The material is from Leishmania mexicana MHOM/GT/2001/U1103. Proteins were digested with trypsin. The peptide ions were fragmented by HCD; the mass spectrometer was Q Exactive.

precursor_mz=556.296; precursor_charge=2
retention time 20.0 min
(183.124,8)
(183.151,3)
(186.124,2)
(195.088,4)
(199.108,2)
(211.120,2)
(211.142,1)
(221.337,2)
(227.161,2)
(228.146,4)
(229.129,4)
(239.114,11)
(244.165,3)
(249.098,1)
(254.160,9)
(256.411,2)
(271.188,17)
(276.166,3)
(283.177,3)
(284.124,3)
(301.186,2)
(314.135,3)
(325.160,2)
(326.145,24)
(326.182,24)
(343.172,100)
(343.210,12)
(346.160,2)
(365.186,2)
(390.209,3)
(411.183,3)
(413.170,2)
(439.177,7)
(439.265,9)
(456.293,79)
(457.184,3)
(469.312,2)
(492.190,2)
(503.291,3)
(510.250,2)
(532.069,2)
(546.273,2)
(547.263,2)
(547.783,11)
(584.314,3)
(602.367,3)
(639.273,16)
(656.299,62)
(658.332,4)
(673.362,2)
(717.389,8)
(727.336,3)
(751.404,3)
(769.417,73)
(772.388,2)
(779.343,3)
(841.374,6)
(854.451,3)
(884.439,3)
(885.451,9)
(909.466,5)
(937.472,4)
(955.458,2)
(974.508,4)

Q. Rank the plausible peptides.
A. {"RADPTDLPAR": "confident"}

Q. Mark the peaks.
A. 183.151 int LP-28; 199.108 int PT; 211.120 b2-17; 211.142 int LP; 228.146 b2; 229.129 y2-17; 284.124 int ADP; 314.135 int DPT; 325.160 b3-18; 326.145 b3-17; 326.182 y3-17; 343.172 b3; 343.210 y3; 439.265 y4-17; 456.293 y4; 547.783 precursor-17^2+; 639.273 b6-17; 656.299 b6; 751.404 y7-18; 769.417 y7; 884.439 y8; 937.472 b9

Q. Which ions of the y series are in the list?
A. y3, y4, y7 and y8.